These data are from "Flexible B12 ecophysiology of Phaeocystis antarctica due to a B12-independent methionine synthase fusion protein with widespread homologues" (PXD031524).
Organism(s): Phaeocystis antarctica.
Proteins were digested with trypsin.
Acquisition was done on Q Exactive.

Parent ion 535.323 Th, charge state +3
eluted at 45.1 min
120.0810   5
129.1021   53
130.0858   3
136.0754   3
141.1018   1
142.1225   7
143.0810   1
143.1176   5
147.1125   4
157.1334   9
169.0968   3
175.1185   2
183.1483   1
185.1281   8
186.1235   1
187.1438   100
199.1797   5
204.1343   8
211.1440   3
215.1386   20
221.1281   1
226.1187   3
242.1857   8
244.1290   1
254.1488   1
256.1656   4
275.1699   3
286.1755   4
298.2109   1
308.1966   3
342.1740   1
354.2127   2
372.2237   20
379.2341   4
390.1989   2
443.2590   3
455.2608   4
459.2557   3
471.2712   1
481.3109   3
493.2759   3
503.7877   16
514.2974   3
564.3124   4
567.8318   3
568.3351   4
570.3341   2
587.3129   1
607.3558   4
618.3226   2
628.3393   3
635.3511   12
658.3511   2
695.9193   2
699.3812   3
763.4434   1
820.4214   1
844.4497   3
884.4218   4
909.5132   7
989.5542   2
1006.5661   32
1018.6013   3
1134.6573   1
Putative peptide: TIAAIKPPLANAAPAGK
Assignment confidence: confident, 99%
Other possibilities: n/a
Chemical formula: C73H126N20O20; Calculated monoisotopic mass: 1602.9457 Da; Cleavages seen: 13 of 16; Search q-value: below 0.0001; From protein: Pyruvate carboxylase (PANT1444_LOCUS3709, A0A7S0HFK9); Position in protein: 540-556; Species: Phaeocystis antarctica; Observed mass: 1602.947 Da; Residues whose order the peaks leave open: T1-I2, A4-I5, P8-L9
Fragment ions: {"129.10": "y1-H2O", "130.09": "y1-NH3", "141.10": "internal AP-CO", "143.08": "internal AA", "147.11": "y1", "157.13": "internal IA-CO", "169.10": "internal AP", "183.15": "internal PL-CO", "185.13": "internal IA", "186.12": "y2-H2O", "187.14": "a2", "204.13": "y2", "211.14": "internal PL", "215.14": "b2", "226.12": "internal PAG", "242.19": "internal IK", "256.17": "internal IAA", "275.17": "y3", "286.18": "b3", "308.20": "internal PPL", "354.21": "y4-H2O", "372.22": "y4", "379.23": "internal PPLA", "443.26": "y5", "455.26": "y10++", "493.28": "internal PPLAN", "503.79": "y11++", "514.30": "y6", "564.31": "internal PPLANA", "567.83": "y12++", "568.34": "y12++ M+1", "628.34": "y7", "699.38": "y8", "909.51": "y10", "1006.57": "y11", "1134.66": "y12"}